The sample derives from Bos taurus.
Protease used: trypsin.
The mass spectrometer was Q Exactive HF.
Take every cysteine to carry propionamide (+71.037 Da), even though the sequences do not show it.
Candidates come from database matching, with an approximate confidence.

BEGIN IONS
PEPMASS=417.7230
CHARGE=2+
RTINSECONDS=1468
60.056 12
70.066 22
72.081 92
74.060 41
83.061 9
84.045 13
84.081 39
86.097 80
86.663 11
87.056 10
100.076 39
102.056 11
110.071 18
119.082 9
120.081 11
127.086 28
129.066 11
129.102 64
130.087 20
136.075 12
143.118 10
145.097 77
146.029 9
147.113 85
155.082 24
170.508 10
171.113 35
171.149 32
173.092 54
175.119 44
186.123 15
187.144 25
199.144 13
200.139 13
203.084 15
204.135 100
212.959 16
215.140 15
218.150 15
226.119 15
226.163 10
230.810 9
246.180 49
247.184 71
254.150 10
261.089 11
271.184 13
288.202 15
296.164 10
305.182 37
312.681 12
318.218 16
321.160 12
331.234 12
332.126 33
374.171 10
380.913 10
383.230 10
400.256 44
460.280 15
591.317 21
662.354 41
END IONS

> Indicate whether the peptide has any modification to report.
Modifications to report: none.

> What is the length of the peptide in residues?
Its length is 8 residues.

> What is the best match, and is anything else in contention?
ATAMEIAK (0.99)

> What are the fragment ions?
  147.113 y1
  218.150 y2
  331.234 y3
  460.280 y4
  591.317 y5
  296.164 y5++
  662.354 y6
  173.092 b2
  129.102 y1-H2O
  130.087 y1-NH3
  200.139 y2-H2O
  155.082 b2-H2O
  226.119 b3-H2O
  145.097 a2
  332.126 AME internal
  74.060 imm T
  84.045 imm E-H2O
  84.081 imm K-NH3
  86.097 imm L/I
  102.056 imm E

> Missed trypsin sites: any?
There are none.